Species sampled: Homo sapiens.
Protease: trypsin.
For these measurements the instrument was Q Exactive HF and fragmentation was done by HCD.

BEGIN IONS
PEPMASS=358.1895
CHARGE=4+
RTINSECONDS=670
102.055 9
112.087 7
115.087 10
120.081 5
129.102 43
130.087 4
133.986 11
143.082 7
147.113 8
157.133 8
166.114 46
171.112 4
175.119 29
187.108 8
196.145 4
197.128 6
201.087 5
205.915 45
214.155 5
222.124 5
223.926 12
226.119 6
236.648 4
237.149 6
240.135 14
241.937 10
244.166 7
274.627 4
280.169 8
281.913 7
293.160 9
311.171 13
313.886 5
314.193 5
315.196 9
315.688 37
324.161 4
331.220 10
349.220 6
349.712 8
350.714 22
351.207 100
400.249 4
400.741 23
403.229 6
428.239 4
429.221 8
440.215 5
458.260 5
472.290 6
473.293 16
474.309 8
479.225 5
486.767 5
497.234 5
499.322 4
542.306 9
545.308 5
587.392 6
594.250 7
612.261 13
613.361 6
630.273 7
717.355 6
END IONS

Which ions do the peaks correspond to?
ion	m/z
y1	175.119
y2	331.220
y2(2+)	166.114
y4(2+)	280.169
y5(2+)	315.688
y6(2+)	351.207
y7(2+)	400.741
y9(2+)	486.767
b6	630.273
y2-NH3	314.193
y3-H2O	428.239
y3-NH3	429.221
y4-NH3	542.306
b2-H2O	240.135
b3-H2O	311.171
b4-H2O	440.215
b5-H2O	497.234
b6-H2O	612.261
a1	102.055
int(AA-CO)	115.087
int(AA)	143.082
int(VA)	171.112
int(AE)	201.087
immonium R-NH3	112.087

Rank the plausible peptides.
EKAEGDVAALN(deam)RR (firm, 99%)

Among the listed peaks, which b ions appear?
b6.

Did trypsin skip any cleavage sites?
The number of missed sites is 2: after K2 and R12.

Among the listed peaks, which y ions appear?
y1, y2, y4, y5, y6, y7 and y9.